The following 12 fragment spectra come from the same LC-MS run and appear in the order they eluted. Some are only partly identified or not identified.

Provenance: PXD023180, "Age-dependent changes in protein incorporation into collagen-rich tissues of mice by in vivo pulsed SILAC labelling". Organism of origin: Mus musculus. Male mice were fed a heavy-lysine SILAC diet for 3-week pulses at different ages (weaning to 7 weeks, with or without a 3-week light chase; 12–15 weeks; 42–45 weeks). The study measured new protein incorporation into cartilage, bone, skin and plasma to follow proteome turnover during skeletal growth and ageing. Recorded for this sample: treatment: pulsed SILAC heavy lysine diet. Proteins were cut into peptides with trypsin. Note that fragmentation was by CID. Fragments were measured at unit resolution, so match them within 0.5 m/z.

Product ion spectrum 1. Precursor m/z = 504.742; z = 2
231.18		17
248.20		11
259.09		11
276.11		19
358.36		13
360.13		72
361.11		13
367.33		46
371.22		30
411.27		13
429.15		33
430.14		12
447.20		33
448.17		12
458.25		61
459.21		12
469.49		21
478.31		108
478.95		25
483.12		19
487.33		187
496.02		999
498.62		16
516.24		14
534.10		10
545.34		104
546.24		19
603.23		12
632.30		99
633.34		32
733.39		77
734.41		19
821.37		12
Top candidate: QFTSSSSMK[+6.0201], probability 99%
Neutral mass: 1007.469 Da
Peaks accounted for:
m/z 360.13: b3-NH3
m/z 361.11: b3-NH3 M+1
m/z 367.33: y7²⁺
m/z 371.22: y3
m/z 447.20: b4-NH3
m/z 448.17: b4-NH3 M+1
m/z 458.25: y4
m/z 459.21: y4 M+1
m/z 496.02: parent-H2O²⁺
m/z 545.34: y5
m/z 546.24: y5 M+1
m/z 632.30: y6
m/z 633.34: y6 M+1
m/z 733.39: y7
m/z 734.41: y7 M+1

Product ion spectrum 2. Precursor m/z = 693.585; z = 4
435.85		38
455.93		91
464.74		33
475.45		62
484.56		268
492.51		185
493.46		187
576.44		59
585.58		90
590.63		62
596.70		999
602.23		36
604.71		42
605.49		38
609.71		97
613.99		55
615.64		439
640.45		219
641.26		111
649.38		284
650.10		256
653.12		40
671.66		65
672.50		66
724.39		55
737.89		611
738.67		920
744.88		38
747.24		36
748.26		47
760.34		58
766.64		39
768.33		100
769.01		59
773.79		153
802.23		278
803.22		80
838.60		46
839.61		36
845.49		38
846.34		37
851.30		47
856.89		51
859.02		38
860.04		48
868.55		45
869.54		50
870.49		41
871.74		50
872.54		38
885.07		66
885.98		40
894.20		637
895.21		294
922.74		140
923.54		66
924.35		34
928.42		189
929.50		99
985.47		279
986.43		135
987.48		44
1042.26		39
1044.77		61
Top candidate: SGDRGETGPAGPSGAP[+15.9949]GPAGARGAP[+15.9949]GPQGPR, probability 50%
Neutral mass: 2770.311 Da
Peaks accounted for:
m/z 492.51: y16³⁺
m/z 493.46: b11²⁺
m/z 585.58: b13²⁺
m/z 596.70: y20³⁺
m/z 602.23: b6
m/z 615.64: y21³⁺
m/z 640.45: b15-H2O²⁺
m/z 649.38: b15²⁺
m/z 724.39: y7
m/z 737.89: y16²⁺
m/z 760.34: b8
m/z 773.79: y17²⁺ or b18-H2O²⁺
m/z 802.23: y18²⁺
m/z 845.49: y19²⁺
m/z 894.20: y20²⁺
m/z 922.74: y21²⁺
m/z 928.42: b10
m/z 929.50: b10 M+1
m/z 985.47: b11
m/z 986.43: b11 M+1

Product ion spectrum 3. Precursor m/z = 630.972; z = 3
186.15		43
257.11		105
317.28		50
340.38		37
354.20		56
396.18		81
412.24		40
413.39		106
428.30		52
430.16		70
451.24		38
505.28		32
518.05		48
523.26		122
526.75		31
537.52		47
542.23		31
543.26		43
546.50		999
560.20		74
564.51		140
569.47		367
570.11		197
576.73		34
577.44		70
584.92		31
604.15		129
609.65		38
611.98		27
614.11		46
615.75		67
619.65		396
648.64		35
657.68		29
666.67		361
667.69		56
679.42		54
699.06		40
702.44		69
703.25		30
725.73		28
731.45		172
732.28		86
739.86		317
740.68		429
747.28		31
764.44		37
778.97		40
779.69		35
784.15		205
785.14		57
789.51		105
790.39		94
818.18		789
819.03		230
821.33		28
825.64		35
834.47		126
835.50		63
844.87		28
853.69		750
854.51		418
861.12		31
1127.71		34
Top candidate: GQAGVM[+15.9949]GFP[+15.9949]GPKGTAGEP[+15.9949]GK, probability 55%; GQAGVM[+15.9949]GFP[+15.9949]GP[+15.9949]KGTAGEPGK, probability 10%; GQAGVM[+15.9949]GFPGP[+15.9949]KGTAGEP[+15.9949]GK, probability 5%
The fragments leave the site open.
Neutral mass: 1889.894 Da
Peaks accounted for, taking the likeliest candidate:
m/z 257.11: b3
m/z 317.28: y3
m/z 396.18: b5-NH3
m/z 413.39: b5
m/z 542.23: b6-H2O
m/z 543.26: b6-NH3
m/z 560.20: b6
m/z 564.51: y12²⁺
m/z 569.47: y18³⁺
m/z 666.67: y14²⁺
m/z 739.86: y15²⁺
m/z 747.28: b8-NH3
m/z 764.44: b8
m/z 789.51: y16²⁺
m/z 818.18: y17²⁺
m/z 853.69: y18²⁺
m/z 1127.71: y12

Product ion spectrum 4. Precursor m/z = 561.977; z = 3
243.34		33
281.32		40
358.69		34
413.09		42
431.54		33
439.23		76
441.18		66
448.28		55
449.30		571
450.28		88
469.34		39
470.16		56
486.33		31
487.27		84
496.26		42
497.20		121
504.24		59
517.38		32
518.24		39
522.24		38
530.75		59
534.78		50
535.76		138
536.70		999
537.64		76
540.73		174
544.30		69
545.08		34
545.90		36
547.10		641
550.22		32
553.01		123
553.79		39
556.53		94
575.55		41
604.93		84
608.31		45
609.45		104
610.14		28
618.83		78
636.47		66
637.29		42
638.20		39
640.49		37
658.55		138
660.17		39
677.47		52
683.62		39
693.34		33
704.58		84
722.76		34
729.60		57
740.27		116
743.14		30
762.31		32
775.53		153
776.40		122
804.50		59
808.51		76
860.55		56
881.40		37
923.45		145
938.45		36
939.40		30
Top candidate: K[+6.0201]AITDAAM[+15.9949]MAEELK[+6.0201]K[+6.0201], probability 75%; K[+6.0201]AITDAAMM[+15.9949]AEELK[+6.0201]K[+6.0201], probability 25%
The fragments leave the site open.
Neutral mass: 1682.909 Da
Peaks accounted for, taking the likeliest candidate:
m/z 658.55: y5
m/z 677.47: b7
m/z 729.60: y6
m/z 740.27: y13²⁺
m/z 775.53: y14²⁺
m/z 860.55: y7

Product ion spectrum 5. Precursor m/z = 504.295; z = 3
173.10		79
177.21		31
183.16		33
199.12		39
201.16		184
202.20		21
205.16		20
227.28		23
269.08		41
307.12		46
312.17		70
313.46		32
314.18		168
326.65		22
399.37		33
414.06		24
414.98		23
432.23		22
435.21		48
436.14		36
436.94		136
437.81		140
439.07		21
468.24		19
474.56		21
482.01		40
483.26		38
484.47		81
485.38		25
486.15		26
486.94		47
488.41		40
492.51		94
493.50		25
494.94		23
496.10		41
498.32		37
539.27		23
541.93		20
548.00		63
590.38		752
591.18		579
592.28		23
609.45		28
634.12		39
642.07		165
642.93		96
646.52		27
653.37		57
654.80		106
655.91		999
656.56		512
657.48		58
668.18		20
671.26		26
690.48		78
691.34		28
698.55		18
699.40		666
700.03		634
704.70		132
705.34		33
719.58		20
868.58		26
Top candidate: ISMPDVSLNLK[+6.0201]GPK[+6.0201], probability 99%
Species: Mus musculus; Neutral mass: 1509.863 Da
Peaks accounted for:
m/z 173.10: a2
m/z 201.16: b2
m/z 307.12: y3
m/z 314.18: b3-H2O
m/z 437.81: y12³⁺
m/z 484.47: y9²⁺
m/z 590.38: y11²⁺
m/z 655.91: y12²⁺
m/z 699.40: y13²⁺
m/z 868.58: y8

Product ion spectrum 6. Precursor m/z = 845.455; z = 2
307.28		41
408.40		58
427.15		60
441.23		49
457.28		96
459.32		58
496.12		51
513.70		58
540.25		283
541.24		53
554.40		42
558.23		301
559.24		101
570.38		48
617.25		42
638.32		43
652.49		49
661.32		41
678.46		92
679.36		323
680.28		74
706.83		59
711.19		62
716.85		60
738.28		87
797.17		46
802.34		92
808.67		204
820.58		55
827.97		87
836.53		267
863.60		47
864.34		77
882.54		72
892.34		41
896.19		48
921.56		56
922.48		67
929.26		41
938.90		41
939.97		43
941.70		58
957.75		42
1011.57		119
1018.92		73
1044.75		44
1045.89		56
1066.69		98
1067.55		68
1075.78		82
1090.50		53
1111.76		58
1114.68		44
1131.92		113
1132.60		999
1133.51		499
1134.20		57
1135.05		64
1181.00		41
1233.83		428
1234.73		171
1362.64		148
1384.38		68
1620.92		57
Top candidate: VDIETPNLEGTLTGPK[+6.0201], probability 99%
Species: Mus musculus; Neutral mass: 1688.895 Da
Peaks accounted for:
m/z 307.28: y3
m/z 408.40: y4
m/z 457.28: b4
m/z 540.25: b5-H2O
m/z 541.24: b5-H2O M+1
m/z 558.23: b5
m/z 559.24: b5 M+1
m/z 661.32: y7-H2O
m/z 679.36: y7
m/z 680.28: y7 M+1
m/z 738.28: y14²⁺
m/z 808.67: y8
m/z 836.53: parent-H2O²⁺
m/z 882.54: b8
m/z 921.56: y9
m/z 1011.57: b9
m/z 1114.68: y11-H2O
m/z 1132.60: y11
m/z 1133.51: y11 M+1
m/z 1233.83: y12
m/z 1234.73: y12 M+1
m/z 1362.64: y13

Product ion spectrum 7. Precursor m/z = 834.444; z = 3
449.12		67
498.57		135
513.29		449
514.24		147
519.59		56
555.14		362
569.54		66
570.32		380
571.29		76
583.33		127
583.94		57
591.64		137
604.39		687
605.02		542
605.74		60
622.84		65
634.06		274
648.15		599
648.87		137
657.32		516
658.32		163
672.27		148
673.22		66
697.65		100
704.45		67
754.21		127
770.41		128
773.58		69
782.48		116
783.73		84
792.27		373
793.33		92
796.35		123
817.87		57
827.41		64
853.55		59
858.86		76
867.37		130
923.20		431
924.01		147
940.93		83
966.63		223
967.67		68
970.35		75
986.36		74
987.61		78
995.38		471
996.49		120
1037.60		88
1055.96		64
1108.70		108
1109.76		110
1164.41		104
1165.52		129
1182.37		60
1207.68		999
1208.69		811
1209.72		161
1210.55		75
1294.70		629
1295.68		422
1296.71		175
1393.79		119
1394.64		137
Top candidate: GERGLP[+15.9949]GIAGALGEP[+15.9949]GPLGISGPP[+15.9949]GAR, probability 60%
Neutral mass: 2500.310 Da
Peaks accounted for:
m/z 498.57: b11²⁺
m/z 513.29: y5 or b5
m/z 555.14: b12²⁺
m/z 570.32: y6
m/z 571.29: y6 M+1
m/z 583.33: b13²⁺
m/z 604.39: y13²⁺
m/z 648.15: b14²⁺
m/z 657.32: y7
m/z 658.32: y7 M+1
m/z 697.65: y15²⁺
m/z 704.45: b15²⁺
m/z 754.21: y16²⁺
m/z 770.41: y8
m/z 796.35: b8
m/z 817.87: y18²⁺
m/z 827.41: y9
m/z 853.55: y19²⁺
m/z 867.37: b9
m/z 923.20: b20²⁺
m/z 966.63: b21²⁺
m/z 995.38: y22²⁺ or b22²⁺
m/z 1037.60: y11
m/z 1108.70: b12
m/z 1164.41: b26²⁺
m/z 1165.52: b13
m/z 1207.68: y13
m/z 1208.69: y13 M+1
m/z 1294.70: b14
m/z 1295.68: b14 M+1
m/z 1393.79: y15

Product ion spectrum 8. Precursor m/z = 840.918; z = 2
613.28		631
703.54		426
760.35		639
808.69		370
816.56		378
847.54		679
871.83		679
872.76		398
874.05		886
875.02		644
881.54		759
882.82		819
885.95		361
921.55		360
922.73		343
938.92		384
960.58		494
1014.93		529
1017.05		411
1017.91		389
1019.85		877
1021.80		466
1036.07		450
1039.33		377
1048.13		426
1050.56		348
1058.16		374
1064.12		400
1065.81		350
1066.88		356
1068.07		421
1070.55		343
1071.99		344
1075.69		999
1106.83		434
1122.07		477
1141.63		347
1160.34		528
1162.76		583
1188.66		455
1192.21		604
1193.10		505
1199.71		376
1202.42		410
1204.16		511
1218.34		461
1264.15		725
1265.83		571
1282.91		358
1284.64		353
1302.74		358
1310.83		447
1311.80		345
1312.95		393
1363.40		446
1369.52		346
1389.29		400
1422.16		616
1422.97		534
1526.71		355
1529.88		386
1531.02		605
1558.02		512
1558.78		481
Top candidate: SLEYLDLSFNQMSK[+6.0201], probability 99%
Species: Mus musculus; Neutral mass: 1679.821 Da
Peaks accounted for:
m/z 613.28: y5
m/z 760.35: y6
m/z 847.54: y7
m/z 921.55: b8
m/z 960.58: y8
m/z 1075.69: y9
m/z 1188.66: y10
m/z 1310.83: b11
m/z 1311.80: b11 M+1

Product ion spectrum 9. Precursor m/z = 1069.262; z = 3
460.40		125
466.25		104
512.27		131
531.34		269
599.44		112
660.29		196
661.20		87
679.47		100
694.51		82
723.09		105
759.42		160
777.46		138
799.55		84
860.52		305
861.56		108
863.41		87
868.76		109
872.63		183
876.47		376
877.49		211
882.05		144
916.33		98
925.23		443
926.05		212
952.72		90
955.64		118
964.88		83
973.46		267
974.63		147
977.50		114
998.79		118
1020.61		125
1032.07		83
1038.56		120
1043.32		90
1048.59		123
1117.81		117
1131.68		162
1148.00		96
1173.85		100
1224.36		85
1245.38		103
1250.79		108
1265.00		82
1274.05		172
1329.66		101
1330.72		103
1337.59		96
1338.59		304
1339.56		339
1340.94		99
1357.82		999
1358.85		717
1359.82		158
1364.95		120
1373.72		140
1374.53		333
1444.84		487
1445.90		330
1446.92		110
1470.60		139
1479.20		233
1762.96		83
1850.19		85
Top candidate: K[+6.0201]YTLPPGVDPTLVSSSLSPEGTLTVEAPLPK[+6.0201], probability 90%
Species: Mus musculus; Neutral mass: 3204.764 Da
Peaks accounted for:
m/z 460.40: y4
m/z 512.27: b4
m/z 531.34: y5
m/z 660.29: y6
m/z 661.20: y6 M+1
m/z 679.47: y13²⁺
m/z 694.51: b13²⁺
m/z 723.09: y14²⁺
m/z 759.42: y7
m/z 860.52: y8
m/z 861.56: y8 M+1
m/z 872.63: b17-H2O²⁺
m/z 925.23: b18²⁺
m/z 955.64: y9-H2O
m/z 973.46: b19²⁺ or y9
m/z 977.50: b9
m/z 1131.68: y11
m/z 1173.85: b23²⁺
m/z 1224.36: b24²⁺
m/z 1250.79: y25²⁺
m/z 1274.05: b25²⁺
m/z 1329.66: b26-NH3²⁺ or b26-H2O²⁺
m/z 1338.59: b26²⁺
m/z 1357.82: y13
m/z 1358.85: y13 M+1
m/z 1364.95: b27-H2O²⁺
m/z 1373.72: b27²⁺
m/z 1444.84: y14
m/z 1445.90: y14 M+1
m/z 1479.20: b29²⁺

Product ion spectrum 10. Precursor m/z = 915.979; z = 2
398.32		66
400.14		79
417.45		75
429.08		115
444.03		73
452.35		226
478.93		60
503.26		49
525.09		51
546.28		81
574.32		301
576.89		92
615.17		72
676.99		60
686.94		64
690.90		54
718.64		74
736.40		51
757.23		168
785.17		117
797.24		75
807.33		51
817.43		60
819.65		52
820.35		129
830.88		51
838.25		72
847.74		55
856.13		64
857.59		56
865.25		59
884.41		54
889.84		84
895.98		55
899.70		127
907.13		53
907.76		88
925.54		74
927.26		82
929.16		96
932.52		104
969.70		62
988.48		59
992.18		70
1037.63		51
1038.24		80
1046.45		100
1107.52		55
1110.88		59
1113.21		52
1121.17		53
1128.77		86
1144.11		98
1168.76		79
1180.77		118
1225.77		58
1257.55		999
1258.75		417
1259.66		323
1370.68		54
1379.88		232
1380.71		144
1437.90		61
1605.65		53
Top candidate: FALEIPVEFSM[+15.9949]VPMAK[+6.0201], probability 70%
Neutral mass: 1829.943 Da
Peaks accounted for:
m/z 452.35: y4
m/z 546.28: a5
m/z 574.32: b5
m/z 785.17: y7
m/z 899.70: b8
m/z 907.13: parent-H2O²⁺
m/z 932.52: y8
m/z 1046.45: b9
m/z 1257.55: y11
m/z 1370.68: y12
m/z 1379.88: b12
m/z 1380.71: b12 M+1

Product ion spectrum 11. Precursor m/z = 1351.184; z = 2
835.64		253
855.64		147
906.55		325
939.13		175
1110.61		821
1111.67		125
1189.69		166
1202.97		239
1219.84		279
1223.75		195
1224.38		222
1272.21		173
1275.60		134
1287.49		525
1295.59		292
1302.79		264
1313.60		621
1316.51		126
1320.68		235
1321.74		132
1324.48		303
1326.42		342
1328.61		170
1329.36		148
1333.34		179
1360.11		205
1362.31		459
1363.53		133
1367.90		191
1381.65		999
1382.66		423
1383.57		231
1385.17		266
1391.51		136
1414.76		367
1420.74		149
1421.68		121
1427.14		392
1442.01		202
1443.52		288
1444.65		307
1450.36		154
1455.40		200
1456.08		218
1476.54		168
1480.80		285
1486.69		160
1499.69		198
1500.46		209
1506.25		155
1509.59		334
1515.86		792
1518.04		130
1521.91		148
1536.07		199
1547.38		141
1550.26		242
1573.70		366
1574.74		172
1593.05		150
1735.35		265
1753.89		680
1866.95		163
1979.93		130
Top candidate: SADFVVESIGSEVGTLGFAIEGPSQAK[+6.0201], probability 90%
Species: Mus musculus; Neutral mass: 2700.353 Da
Peaks accounted for:
m/z 835.64: y8 or b8
m/z 906.55: y9
m/z 1110.61: y11
m/z 1111.67: y11 M+1
m/z 1223.75: y12
m/z 1272.21: y25²⁺
m/z 1320.68: b13
m/z 1321.74: b13 M+1
m/z 1324.48: y13
m/z 1381.65: y14
m/z 1382.66: y14 M+1
m/z 1480.80: y15
m/z 1573.70: b16-H2O
m/z 1574.74: b16-H2O M+1
m/z 1753.89: y18
m/z 1866.95: y19 or b19
m/z 1979.93: b20

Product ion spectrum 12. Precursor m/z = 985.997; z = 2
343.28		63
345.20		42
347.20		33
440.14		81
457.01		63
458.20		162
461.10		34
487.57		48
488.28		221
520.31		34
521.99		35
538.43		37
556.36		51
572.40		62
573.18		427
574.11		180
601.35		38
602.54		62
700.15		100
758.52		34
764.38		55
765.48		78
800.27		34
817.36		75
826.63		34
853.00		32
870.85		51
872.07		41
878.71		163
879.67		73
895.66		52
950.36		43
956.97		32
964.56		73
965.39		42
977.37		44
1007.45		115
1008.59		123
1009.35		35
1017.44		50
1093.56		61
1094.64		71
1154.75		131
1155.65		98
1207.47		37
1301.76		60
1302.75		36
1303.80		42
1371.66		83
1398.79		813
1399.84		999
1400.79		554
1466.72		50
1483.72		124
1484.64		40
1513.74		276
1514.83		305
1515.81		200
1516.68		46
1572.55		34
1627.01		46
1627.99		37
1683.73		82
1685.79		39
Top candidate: TQ[+0.9840]NLDPFFENYISILR, probability 85%; TQN[+0.9840]LDPFFENYISILR, probability 15%
The fragments leave the site open.
Species: Mus musculus; Neutral mass: 1969.979 Da
Peaks accounted for, taking the likeliest candidate:
m/z 345.20: b3
m/z 440.14: b4-H2O
m/z 458.20: b4
m/z 488.28: y4
m/z 556.36: b5-NH3
m/z 573.18: b5
m/z 574.11: b5 M+1
m/z 601.35: y5
m/z 700.15: y11²⁺
m/z 764.38: y6
m/z 800.27: b7-NH3
m/z 817.36: b7
m/z 878.71: y7
m/z 879.67: y7 M+1
m/z 964.56: b8
m/z 965.39: b8 M+1
m/z 1007.45: y8
m/z 1093.56: b9
m/z 1154.75: y9
m/z 1155.65: y9 M+1
m/z 1207.47: b10
m/z 1301.76: y10
m/z 1302.75: y10 M+1
m/z 1398.79: y11
m/z 1466.72: b12-NH3
m/z 1483.72: b12
m/z 1484.64: b12 M+1
m/z 1513.74: y12
m/z 1514.83: y12 M+1
m/z 1627.01: y13
m/z 1627.99: y13 M+1
m/z 1683.73: b14